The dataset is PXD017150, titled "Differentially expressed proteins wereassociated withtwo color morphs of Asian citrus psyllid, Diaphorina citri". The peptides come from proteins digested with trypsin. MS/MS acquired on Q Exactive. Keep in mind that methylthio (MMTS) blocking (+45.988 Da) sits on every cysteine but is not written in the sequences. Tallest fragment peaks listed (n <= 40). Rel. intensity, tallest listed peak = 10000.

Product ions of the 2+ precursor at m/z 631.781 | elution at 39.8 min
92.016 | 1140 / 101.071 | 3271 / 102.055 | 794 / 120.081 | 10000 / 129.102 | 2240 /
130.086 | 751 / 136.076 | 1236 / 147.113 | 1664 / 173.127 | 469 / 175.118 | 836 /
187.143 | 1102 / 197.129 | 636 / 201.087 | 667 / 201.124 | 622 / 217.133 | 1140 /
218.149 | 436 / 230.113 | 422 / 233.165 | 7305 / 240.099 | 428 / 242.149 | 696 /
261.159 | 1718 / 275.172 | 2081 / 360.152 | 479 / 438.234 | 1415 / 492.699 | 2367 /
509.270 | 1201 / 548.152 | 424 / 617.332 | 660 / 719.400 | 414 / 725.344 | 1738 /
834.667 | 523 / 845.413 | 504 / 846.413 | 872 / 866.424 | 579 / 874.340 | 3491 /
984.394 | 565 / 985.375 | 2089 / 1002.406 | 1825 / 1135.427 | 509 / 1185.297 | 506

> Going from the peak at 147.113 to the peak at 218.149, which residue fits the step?
The two peaks differ by 71.036; this matches alanine (A), residue mass 71.037.

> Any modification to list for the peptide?
No modification to report.

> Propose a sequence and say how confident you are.
FLQCSEAYGAK (confidence 0.99)

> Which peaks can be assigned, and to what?
147.113 → y1
218.149 → y2
275.172 → y3
438.234 → y4
509.270 → y5
725.344 → y7
874.340 → y8
1002.406 → y9
261.159 → b2
129.102 → y1-H2O
130.086 → y1-NH3
201.124 → y2-NH3
984.394 → y9-H2O
985.375 → y9-NH3
492.699 → y9-H2O²⁺
233.165 → a2
201.087 → internal EA
242.149 → internal LQ
101.071 → imm(Q)
102.055 → imm(E)
120.081 → imm(F)
136.076 → imm(Y)

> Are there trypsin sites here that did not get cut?
No missed cleavages.

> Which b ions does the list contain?
b2.

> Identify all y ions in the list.
y1, y2, y3, y4, y5, y7, y8 and y9.